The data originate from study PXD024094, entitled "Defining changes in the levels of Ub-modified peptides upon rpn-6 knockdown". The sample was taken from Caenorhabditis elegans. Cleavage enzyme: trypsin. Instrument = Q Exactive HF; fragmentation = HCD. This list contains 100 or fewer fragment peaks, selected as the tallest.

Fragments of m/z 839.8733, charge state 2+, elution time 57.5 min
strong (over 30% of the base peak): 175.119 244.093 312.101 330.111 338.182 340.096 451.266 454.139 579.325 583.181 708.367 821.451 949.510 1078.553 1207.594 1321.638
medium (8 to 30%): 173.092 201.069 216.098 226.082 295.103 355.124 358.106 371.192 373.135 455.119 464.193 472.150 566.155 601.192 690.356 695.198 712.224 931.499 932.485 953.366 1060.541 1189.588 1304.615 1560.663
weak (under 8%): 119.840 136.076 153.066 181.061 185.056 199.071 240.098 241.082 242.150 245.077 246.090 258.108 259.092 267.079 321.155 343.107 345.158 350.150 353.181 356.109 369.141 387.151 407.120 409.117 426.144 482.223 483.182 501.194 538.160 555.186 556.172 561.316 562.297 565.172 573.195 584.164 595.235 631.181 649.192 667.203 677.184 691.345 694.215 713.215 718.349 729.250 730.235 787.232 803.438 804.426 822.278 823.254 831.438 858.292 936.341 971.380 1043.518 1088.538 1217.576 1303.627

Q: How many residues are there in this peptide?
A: It contains 12 residues.

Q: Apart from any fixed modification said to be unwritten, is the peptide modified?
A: Yes, specifically N-ethylmaleimide on C2.

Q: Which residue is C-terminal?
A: R, that is, arginine.

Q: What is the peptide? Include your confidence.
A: EC[Nethylmaleimide]NEEQLEQIYR 99%

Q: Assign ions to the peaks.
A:
| m/z | ion |
|---|---|
| 136.076 | Y immonium |
| 175.119 | y1 |
| 216.098 | internal-NE-CO |
| 226.082 | internal-NE-H2O |
| 240.098 | internal-EQ-H2O |
| 241.082 | internal-EE-H2O |
| 242.150 | internal-QL |
| 244.093 | internal-NE |
| 258.108 | internal-EQ |
| 259.092 | internal-EE |
| 321.155 | y2-NH3 |
| 330.111 | a2 |
| 338.182 | y2 |
| 340.096 | b2-H2O |
| 343.107 | internal-C[Nethylmaleimide]N |
| 353.181 | internal-EQL-H2O |
| 355.124 | internal-NEE-H2O |
| 358.106 | b2 |
| 369.141 | internal-EEQ-H2O |
| 371.192 | internal-EQL |
| 373.135 | internal-NEE |
| 387.151 | internal-EEQ |
| 451.266 | y3 |
| 454.139 | b3-H2O |
| 455.119 | b3-NH3 |
| 472.150 | b3 |
| 501.194 | internal-NEEQ |
| 561.316 | y4-H2O |
| 562.297 | y4-NH3 |
| 573.195 | a4 |
| 579.325 | y4 |
| 583.181 | b4-H2O |
| 584.164 | b4-NH3 |
| 601.192 | b4 |
| 690.356 | y5-H2O |
| 691.345 | y5-NH3 |
| 708.367 | y5 |
| 712.224 | b5-H2O |
| 730.235 | b5 |
| 803.438 | y6-H2O |
| 804.426 | y6-NH3 |
| 821.451 | y6 |
| 858.292 | b6 |
| 931.499 | y7-H2O |
| 932.485 | y7-NH3 |
| 949.510 | y7 |
| 953.366 | b7-H2O |
| 971.380 | b7 |
| 1060.541 | y8-H2O |
| 1078.553 | y8 |
| 1189.588 | y9-H2O |
| 1207.594 | y9 |
| 1303.627 | y10-H2O |
| 1304.615 | y10-NH3 |
| 1321.638 | y10 |

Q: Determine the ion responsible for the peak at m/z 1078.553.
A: You are looking at y8 at m/z 1078.553, which corresponds to the last 8 residues (EQLEQIYR), charge 1+.

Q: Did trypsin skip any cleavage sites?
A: No, none.

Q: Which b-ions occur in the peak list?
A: b2, b3, b4, b5, b6 and b7.

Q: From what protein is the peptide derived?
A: Vitellogenin-6 (vit-6, P18948), residues 383 to 394.